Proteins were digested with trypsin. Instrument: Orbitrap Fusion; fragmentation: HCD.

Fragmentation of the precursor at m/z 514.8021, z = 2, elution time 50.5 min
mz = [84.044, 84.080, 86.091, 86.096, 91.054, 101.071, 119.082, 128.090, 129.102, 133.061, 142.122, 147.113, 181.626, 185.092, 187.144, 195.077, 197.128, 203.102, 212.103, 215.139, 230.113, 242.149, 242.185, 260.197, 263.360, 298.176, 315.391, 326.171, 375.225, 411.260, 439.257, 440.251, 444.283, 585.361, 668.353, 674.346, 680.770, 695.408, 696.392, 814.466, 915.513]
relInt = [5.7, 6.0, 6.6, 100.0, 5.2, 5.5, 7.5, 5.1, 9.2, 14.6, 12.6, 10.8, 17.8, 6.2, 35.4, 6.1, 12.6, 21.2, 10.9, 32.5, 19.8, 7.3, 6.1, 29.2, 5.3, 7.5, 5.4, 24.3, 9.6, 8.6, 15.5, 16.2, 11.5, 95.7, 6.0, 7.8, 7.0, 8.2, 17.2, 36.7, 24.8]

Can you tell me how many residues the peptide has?
Its length is 9 residues.

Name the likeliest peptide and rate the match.
ITTQPLDIK
P(correct): 99%

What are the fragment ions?
* 84.044 = Imm-Q-NH3
* 84.080 = Imm-K-NH3
* 86.096 = Imm-L/I
* 101.071 = Imm-Q
* 129.102 = y1-H2O
* 147.113 = y1
* 185.092 = int TT-H2O
* 187.144 = a2
* 197.128 = b2-H2O
* 203.102 = int TT
* 212.103 = int TQ-H2O
* 215.139 = b2
* 230.113 = int TQ
* 242.185 = y2-H2O
* 260.197 = y2
* 298.176 = b3-H2O
* 326.171 = int PLD
* 375.225 = y3
* 439.257 = int PLDI
* 440.251 = int TQPL
* 585.361 = y5
* 695.408 = y6-H2O
* 696.392 = y6-NH3
* 814.466 = y7
* 915.513 = y8

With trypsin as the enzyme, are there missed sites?
None were missed.

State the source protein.
Dormancy-associated protein homolog 1 (DRMH1, P93017), residues 22 to 30 (other genes whose proteins hold it: 1).

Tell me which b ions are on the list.
b2.